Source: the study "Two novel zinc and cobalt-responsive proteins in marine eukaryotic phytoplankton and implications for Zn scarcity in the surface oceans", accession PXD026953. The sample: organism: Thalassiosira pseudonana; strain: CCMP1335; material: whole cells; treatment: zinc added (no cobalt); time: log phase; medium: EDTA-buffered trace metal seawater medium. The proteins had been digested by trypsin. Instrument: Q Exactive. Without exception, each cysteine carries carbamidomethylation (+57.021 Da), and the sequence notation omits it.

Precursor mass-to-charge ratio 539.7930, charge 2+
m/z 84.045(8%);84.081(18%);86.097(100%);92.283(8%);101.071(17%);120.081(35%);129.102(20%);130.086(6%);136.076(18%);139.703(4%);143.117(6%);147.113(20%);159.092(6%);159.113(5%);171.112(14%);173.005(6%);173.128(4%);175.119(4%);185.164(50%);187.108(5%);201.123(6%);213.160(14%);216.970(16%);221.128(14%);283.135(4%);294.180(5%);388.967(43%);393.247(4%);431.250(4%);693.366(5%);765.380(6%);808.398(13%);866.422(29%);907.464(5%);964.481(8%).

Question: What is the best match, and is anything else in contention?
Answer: VLTNEEVFK (99%)

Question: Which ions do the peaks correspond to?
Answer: 86.097 L/I immonium, 185.164 a2, 120.081 F immonium, 866.422 y7, 129.102 y1-H2O, 147.113 y1, 84.081 K-NH3 immonium, 213.160 b2, 84.045 E-H2O immonium, 130.086 y1-NH3, 765.380 y6, 294.180 y2, 393.247 y3